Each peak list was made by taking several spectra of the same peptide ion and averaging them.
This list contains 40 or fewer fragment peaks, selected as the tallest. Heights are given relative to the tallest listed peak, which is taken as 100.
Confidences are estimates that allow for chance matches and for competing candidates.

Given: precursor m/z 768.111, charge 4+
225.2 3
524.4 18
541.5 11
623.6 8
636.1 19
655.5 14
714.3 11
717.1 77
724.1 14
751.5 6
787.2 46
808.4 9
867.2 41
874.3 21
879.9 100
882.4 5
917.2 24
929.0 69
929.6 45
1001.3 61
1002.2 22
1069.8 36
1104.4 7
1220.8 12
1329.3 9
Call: STPEGGTNTSHDQGQQSSTGAEGSQVPLRR (prob. 0.90)
Modifications: none | Cleavages seen: 9 of 29 | Order not shown by the fragments: S1-P3, E4-G5, G6-T7, N8-S10, D12-Q13, G14-Q15, Q16-S18, T19-V26, P27-R30
Annotation: 524.4 [y4-NH3], 541.5 [y4], 636.1 [y12²⁺], 751.5 [y6-NH3], 787.2 [y15²⁺], 867.2 [y25³⁺], 879.9 [y17²⁺], 929.0 [y27³⁺], 1001.3 [y19²⁺], 1069.8 [y20²⁺], 1220.8 [y23²⁺]

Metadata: Organism: Zea mays. The method of fragmentation was HCD. Fragment tolerance: 0.5 m/z.